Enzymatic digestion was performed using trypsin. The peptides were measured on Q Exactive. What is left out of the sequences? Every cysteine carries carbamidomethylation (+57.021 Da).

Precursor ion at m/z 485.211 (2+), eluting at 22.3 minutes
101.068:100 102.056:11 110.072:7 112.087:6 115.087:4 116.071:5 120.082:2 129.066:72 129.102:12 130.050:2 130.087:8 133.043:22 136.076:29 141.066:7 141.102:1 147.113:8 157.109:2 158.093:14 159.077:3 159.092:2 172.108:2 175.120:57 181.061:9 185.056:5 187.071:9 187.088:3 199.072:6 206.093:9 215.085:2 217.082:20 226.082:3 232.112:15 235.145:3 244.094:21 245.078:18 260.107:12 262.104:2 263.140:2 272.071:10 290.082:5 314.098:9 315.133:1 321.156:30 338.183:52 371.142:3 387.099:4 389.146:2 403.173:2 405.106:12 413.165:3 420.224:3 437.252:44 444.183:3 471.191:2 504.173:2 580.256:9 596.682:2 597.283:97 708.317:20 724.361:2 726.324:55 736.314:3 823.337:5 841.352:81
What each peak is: 102.056 [imm(E)]; 112.087 [imm(R-NH3)]; 129.066 [b2]; 133.043 [imm(C(cam))]; 136.076 [imm(Y)]; 157.109 [y1-H2O]; 158.093 [y1-NH3]; 159.077 [AD-CO internal]; 175.120 [y1]; 187.071 [AD internal]; 217.082 [DE-CO internal]; 226.082 [b3-H2O]; 232.112 [CV-CO internal]; 235.145 [VY-CO internal]; 244.094 [b3]; 245.078 [DE internal]; 260.107 [CV internal]; 263.140 [VY internal]; 272.071 [EC-H2O internal]; 290.082 [EC internal]; 321.156 [y2-NH3]; 338.183 [y2]; 387.099 [DEC-H2O internal]; 405.106 [DEC internal]; 420.224 [y3-NH3]; 437.252 [y3]; 580.256 [y4-NH3]; 597.283 [y4]; 708.317 [y5-H2O]; 726.324 [y5]; 823.337 [y6-H2O]; 841.352 [y6]
Best hit: GADECVYR
Assignment confidence: 0.99
Theoretical neutral mass: 968.4022 Da
Bonds covered: 6 of 7
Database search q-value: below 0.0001
Protein: BIG2 domain-containing protein (HMPREF9195_01291, A0AA87NSU6)